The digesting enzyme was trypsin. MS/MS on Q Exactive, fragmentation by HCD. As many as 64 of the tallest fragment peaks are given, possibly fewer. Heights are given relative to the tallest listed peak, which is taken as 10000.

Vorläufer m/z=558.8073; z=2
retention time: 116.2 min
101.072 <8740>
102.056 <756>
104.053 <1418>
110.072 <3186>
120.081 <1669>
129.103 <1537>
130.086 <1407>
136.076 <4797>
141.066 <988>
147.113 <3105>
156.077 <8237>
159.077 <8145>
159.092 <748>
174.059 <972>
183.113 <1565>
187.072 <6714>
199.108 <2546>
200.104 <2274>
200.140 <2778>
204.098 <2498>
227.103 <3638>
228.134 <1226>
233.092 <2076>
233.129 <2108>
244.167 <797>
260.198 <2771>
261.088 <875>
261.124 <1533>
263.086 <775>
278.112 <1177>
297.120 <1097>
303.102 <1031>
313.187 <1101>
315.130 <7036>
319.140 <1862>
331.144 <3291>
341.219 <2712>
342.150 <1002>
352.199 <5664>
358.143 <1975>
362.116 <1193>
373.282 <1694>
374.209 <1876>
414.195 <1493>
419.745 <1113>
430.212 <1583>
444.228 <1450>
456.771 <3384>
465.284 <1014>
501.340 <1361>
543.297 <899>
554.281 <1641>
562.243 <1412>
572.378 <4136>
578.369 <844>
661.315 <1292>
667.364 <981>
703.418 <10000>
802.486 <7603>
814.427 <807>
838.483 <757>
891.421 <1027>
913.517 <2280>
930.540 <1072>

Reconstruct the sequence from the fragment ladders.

Neutral precursor mass: 1115.600 Da, from m/z 558.8073 at charge 2+.

y series, C-terminal end first, starting from the mass of water plus a proton (19.018):
y1 147.113: +128.095 = K
y2 260.198: +113.085 = L/I
y3 373.282: +113.084 = L/I
y4 501.340: +128.058 = Q
y5 572.378: +71.038 = A
y6 703.418: +131.040 = M
y7 802.486: +99.068 = V
y8 930.540: +128.054 = Q
Taking the last y ion from MH+ leaves 186.07 = a gap, perhaps W, or A + D, or E + G

b ions in order from the N-terminus, measured from a proton (1.007):
b 187.072: +186.065 = a gap, perhaps W, or A + D, or E + G
b 315.130: +128.058 = Q
b 414.195: +99.065 = V

What the steps support is <gap 186.065>QVMAQLLK; they leave the rest open. Leu and Ile weigh the same, so both are written L.

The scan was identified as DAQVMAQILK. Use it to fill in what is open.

DA weighs 186.064, for the gap of 186.065.
The whole peptide comes to 1115.601 Da, against 1115.600 measured.

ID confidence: 99%
Assigned peaks:
mz,ion
147.113,y1
260.198,y2
373.282,y3
501.340,y4
572.378,y5
703.418,y6
802.486,y7
930.540,y8
187.072,b2
315.130,b3
414.195,b4
129.103,y1-H2O
130.086,y1-NH3
913.517,y8-NH3
297.120,b3-H2O
159.077,a2
313.187,internal AQI
331.144,internal MAQ
430.212,internal AQVM
444.228,internal MAQI
101.072,Imm-Q
104.053,Imm-M